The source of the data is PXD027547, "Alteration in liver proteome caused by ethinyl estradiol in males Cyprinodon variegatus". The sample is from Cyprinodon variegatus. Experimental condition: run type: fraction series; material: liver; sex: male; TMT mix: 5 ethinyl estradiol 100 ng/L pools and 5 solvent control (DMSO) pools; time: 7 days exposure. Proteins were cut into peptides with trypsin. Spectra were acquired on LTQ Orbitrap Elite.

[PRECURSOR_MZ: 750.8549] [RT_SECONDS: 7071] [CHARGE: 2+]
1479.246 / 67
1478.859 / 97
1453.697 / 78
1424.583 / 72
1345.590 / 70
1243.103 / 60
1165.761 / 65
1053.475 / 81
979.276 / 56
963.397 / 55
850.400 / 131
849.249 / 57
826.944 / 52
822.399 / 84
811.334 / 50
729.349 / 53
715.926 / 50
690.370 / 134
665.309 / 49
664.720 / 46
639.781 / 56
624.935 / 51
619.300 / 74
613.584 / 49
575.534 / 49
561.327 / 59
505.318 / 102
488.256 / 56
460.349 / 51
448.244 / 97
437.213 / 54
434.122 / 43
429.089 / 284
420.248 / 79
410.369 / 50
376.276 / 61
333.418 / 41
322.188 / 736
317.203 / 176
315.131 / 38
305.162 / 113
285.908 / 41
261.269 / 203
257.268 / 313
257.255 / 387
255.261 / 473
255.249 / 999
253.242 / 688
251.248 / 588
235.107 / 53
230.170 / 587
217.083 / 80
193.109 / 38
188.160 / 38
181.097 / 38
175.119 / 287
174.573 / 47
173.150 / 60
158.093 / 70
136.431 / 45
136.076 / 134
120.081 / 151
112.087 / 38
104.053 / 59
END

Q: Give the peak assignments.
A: 175.119 (y1 +R); 322.188 (y2 +F); 437.213 (y3 +D); 811.334 (y6 +C[Carbamidomethyl]VD); 1053.475 (y8 +IE); 317.203 (b1 +[TMT6plex]-S); 448.244 (b2 +M); 561.327 (b3 +I); 690.370 (b4 +E); 850.400 (b5 +C[Carbamidomethyl]); 158.093 (y1-NH3); 305.162 (y2-NH3); 420.248 (a2); 104.053 (immonium M); 112.087 (immonium R-NH3); 120.081 (immonium F); 230.170 (whole tag)

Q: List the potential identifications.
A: [TMT6plex]-SMIEC[Carbamidomethyl]VDDFR [confident]

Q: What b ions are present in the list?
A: b1, b2, b3, b4 and b5.

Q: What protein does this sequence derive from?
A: SEC23 interacting protein (A0A3Q2CGC5), residues 390 to 399.

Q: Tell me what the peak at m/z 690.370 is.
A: m/z 690.370 is identified as b4, representing the first 4 residues (SMIE), charge 1+.